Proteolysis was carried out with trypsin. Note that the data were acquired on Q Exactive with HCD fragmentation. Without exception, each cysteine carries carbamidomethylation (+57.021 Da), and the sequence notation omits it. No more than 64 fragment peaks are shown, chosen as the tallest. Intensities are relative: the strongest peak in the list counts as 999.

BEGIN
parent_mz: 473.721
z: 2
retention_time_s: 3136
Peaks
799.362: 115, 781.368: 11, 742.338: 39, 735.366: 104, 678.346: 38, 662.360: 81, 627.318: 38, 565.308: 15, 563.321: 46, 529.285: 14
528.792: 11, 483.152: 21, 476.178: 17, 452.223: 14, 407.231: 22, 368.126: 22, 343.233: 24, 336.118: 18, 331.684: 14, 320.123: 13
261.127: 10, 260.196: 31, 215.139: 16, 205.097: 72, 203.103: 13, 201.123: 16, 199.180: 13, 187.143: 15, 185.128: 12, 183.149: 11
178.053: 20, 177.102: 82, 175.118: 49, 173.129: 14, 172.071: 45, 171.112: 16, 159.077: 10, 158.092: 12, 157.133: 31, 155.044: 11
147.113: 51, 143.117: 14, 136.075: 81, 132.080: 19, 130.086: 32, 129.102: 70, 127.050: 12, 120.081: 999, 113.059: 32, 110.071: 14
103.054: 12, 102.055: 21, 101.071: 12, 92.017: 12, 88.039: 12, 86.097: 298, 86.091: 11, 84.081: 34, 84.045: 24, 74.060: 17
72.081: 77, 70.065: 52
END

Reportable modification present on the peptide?
Yes. Modification(s): oxidation on M6.

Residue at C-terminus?
K = lysine.

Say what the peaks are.
immonium K-NH3 (84.08) | immonium L/I (86.10) | immonium D (88.04) | immonium F (120.08) | y1-H2O (129.10) | y1-NH3 (130.09) | immonium Y (136.08) | y1 (147.11) | a2 (177.10) | b2 (205.10) | y2 (260.20) | int M[Oxidation]I (261.13) | b3 (320.12) | int DGY (336.12) | y3-CH4SO (343.23) | int GYM[Oxidation] (368.13) | y3 (407.23) | int DGYM[Oxidation] (483.15) | y5 (627.32) | y6-CH4SO (678.35) | y7-CH4SO (735.37) | y6 (742.34) | y7 (799.36)

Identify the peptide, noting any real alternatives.
FGDGYM[Oxidation]IK - very high, 99%

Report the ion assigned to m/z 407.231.
m/z: 407.231 | Ion: y3 | Description: the last 3 residues (MIK), charge 1+